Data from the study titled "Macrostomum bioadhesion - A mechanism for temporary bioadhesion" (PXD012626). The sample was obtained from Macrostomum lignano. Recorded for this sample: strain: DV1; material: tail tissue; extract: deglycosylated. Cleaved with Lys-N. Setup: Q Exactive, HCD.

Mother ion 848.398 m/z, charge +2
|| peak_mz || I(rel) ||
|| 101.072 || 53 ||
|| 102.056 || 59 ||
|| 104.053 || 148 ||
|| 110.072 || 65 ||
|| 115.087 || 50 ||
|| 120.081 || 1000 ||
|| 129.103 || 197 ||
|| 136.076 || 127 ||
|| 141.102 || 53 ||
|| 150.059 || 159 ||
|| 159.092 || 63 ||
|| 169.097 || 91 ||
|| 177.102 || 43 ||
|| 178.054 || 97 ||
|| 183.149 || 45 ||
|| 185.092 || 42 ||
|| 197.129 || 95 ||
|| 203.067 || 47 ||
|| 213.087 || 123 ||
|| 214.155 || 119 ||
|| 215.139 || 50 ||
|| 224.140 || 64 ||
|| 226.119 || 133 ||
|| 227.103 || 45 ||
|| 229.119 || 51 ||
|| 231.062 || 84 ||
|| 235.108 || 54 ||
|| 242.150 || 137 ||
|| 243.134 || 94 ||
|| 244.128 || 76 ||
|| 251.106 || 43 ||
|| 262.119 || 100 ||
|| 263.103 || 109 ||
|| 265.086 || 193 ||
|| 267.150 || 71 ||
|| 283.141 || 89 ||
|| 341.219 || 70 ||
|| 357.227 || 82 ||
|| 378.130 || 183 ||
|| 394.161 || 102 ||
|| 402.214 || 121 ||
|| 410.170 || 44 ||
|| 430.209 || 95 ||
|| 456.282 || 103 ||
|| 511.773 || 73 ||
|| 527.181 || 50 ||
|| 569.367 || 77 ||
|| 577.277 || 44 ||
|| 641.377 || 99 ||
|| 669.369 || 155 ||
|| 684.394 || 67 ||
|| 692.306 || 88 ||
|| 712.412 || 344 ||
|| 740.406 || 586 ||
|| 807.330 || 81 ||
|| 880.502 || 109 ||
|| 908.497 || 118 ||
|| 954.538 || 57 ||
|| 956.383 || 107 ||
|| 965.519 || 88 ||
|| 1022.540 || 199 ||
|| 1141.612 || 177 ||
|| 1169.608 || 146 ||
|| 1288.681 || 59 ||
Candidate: VTRGPSAAPAGGFFDDM
Certainty: 0.99
Modified residues: none
Calculated mass: 1694.7723 Da
Observed mass: 1694.781 Da
Cleavage: one end was not made by the enzyme
Order not shown by the fragments: V1-R3, G4-A7, P9-A10, F14-D15
Identified fragments:
120.081,imm F
740.406,b8
712.412,a8
1022.540,b12
265.086,y2
378.130,int(FDD)
1141.612,a13
150.059,y1
669.369,b7
104.053,imm M
1169.608,b13
226.119,int(PAG)
908.497,b10
263.103,int(FD)
880.502,a10
956.383,y9
262.119,int(GGF)
641.377,a7
430.209,int(PAGGF)
169.097,int(AP)
283.141,int(PAGG)
965.519,b11
231.062,int(DD)
357.227,b3
511.773,b12++
235.108,int(FD-CO)
141.102,int(AP-CO)
527.181,y4
203.067,int(DD-CO)
410.170,int(FFD)
577.277,int(PAGGFF)
185.092,int(PS)